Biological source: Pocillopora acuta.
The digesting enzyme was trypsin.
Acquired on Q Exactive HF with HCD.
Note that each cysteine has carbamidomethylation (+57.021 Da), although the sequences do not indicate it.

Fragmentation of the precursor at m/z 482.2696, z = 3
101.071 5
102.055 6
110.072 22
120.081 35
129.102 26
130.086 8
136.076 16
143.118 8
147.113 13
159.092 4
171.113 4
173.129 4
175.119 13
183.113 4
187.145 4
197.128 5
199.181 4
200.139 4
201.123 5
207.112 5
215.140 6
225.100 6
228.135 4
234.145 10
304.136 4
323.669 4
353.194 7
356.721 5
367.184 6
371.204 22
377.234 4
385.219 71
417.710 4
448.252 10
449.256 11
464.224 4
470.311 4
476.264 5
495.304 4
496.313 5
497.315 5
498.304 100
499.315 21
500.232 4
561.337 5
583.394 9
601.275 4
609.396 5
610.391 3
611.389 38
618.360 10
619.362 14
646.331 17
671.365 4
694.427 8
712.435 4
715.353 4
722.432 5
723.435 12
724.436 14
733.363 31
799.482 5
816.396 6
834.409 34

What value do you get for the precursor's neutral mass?
Applying (m/z − 1.00728) × 3 yields 1443.787 Da.

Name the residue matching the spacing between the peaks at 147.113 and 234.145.
The gap equals 87.032 and corresponds to serine (S), which has a residue mass of 87.032.

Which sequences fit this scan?
RLDILTSFQHSK (99%)

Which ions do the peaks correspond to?
y1: 147.113
y2: 234.145
y3: 371.204
y5: 646.331
y5++: 323.669
y6: 733.363
y6++: 367.184
y7: 834.409
y7++: 417.710
b3: 385.219
b4: 498.304
b5: 611.389
b6: 712.435
b6++: 356.721
y1-H2O: 129.102
y1-NH3: 130.086
y3-H2O: 353.194
y6-H2O: 715.353
y7-H2O: 816.396
b6-H2O: 694.427
a4: 470.311
a5: 583.394
precursor-H2O+++: 476.264
internal LT-CO: 187.145
internal LT-H2O: 197.128
internal LT: 215.140
internal HS: 225.100
Q immonium: 101.071
H immonium: 110.072
F immonium: 120.081

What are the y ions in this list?
y1, y2, y3, y5, y6 and y7.